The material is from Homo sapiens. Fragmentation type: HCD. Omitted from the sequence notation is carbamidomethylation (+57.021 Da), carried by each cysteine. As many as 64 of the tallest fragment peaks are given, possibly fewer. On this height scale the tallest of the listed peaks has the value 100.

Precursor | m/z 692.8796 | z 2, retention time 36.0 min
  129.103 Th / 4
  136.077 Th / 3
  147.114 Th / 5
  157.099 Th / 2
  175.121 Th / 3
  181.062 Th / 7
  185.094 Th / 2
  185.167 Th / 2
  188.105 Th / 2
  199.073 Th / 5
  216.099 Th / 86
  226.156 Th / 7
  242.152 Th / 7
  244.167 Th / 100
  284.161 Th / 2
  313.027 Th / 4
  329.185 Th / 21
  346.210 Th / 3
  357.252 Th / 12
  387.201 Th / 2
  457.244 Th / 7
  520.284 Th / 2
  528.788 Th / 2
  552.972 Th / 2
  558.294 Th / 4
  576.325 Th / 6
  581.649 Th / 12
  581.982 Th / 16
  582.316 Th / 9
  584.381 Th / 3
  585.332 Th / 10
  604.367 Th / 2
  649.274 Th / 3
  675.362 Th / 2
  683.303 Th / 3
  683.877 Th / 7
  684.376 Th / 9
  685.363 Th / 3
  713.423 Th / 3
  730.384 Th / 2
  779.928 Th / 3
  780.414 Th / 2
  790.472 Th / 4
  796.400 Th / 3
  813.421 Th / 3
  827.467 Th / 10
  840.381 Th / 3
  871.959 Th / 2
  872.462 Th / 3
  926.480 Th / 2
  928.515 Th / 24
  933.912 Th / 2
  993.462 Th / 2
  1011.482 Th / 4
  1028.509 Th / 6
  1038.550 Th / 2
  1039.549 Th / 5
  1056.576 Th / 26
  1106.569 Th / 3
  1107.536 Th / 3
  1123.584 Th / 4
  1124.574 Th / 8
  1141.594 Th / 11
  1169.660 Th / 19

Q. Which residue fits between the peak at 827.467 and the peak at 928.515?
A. The gap comes to 101.048. The residue that fits is threonine (T), residue mass 101.048.

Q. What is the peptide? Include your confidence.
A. SQIQTNENLIPK, very strong

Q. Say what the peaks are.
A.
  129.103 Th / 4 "y1-H2O"
  136.077 Th / 3 "none"
  147.114 Th / 5 "y1"
  157.099 Th / 2 "none"
  175.121 Th / 3 "none"
  181.062 Th / 7 "none"
  185.094 Th / 2 "none"
  185.167 Th / 2 "none"
  188.105 Th / 2 "a2"
  199.073 Th / 5 "b2-NH3"
  216.099 Th / 86 "b2"
  226.156 Th / 7 "y2-H2O"
  242.152 Th / 7 "internal QI"
  244.167 Th / 100 "y2"
  284.161 Th / 2 "none"
  313.027 Th / 4 "none"
  329.185 Th / 21 "b3"
  346.210 Th / 3 "none"
  357.252 Th / 12 "y3"
  387.201 Th / 2 "none"
  457.244 Th / 7 "b4"
  520.284 Th / 2 "none"
  528.788 Th / 2 "y9++"
  552.972 Th / 2 "none"
  558.294 Th / 4 "b5"
  576.325 Th / 6 "y10-H2O++"
  581.649 Th / 12 "none"
  581.982 Th / 16 "none"
  582.316 Th / 9 "none"
  584.381 Th / 3 "y5"
  585.332 Th / 10 "y10++"
  604.367 Th / 2 "none"
  649.274 Th / 3 "none"
  675.362 Th / 2 "none"
  683.303 Th / 3 "none"
  683.877 Th / 7 "p-H2O++"
  684.376 Th / 9 "p-H2O++ M+1"
  685.363 Th / 3 "none"
  713.423 Th / 3 "y6"
  730.384 Th / 2 "none"
  779.928 Th / 3 "none"
  780.414 Th / 2 "none"
  790.472 Th / 4 "none"
  796.400 Th / 3 "none"
  813.421 Th / 3 "none"
  827.467 Th / 10 "y7"
  840.381 Th / 3 "none"
  871.959 Th / 2 "none"
  872.462 Th / 3 "none"
  926.480 Th / 2 "none"
  928.515 Th / 24 "y8"
  933.912 Th / 2 "none"
  993.462 Th / 2 "none"
  1011.482 Th / 4 "b9-NH3"
  1028.509 Th / 6 "b9"
  1038.550 Th / 2 "none"
  1039.549 Th / 5 "y9-NH3"
  1056.576 Th / 26 "y9"
  1106.569 Th / 3 "none"
  1107.536 Th / 3 "none"
  1123.584 Th / 4 "b10-H2O"
  1124.574 Th / 8 "b10-NH3"
  1141.594 Th / 11 "b10"
  1169.660 Th / 19 "y10"

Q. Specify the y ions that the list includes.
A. y1, y2, y3, y5, y6, y7, y8, y9 and y10.